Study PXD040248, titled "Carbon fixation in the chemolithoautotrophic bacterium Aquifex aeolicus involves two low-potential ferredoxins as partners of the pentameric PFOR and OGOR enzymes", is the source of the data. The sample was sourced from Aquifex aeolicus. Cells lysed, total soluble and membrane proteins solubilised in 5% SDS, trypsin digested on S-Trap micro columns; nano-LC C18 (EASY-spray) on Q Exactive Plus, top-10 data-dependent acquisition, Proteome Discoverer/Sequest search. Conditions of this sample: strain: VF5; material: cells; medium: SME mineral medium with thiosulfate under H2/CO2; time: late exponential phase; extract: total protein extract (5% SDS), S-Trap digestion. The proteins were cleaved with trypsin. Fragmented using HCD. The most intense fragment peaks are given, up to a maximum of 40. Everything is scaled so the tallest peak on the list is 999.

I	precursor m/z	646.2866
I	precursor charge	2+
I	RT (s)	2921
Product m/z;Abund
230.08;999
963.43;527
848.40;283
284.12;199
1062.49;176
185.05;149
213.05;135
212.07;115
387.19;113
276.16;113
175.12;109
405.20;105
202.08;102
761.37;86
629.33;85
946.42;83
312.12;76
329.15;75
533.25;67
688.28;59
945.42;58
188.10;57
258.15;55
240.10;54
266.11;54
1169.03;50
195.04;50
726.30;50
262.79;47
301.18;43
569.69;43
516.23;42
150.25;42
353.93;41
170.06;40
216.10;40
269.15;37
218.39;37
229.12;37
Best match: DNVDSDLQEEK (confidence 0.99)
Molecular formula: C51H82N14O25
Monoisotopic mass: 1290.5576 Da
Error: +0.8 ppm
Intensity explained: 70%
Protein: Outer membrane protein c (oprC, O66812)
Organism: Aquifex aeolicus
Specificity: one end was not made by the enzyme
Labelled peaks:
- y2, 276.16
- y3, 405.20
- y4, 533.25
- y6, 761.37
- y7, 848.40
- y8, 963.43
- y9, 1062.49
- b2, 230.08
- b3, 329.15
- y2-H2O, 258.15
- y3-H2O, 387.19
- y4-NH3, 516.23
- y8-H2O, 945.42
- b2-H2O, 212.07
- b2-NH3, 213.05
- b3-NH3, 312.12
- a2, 202.08
- internal DL, 229.12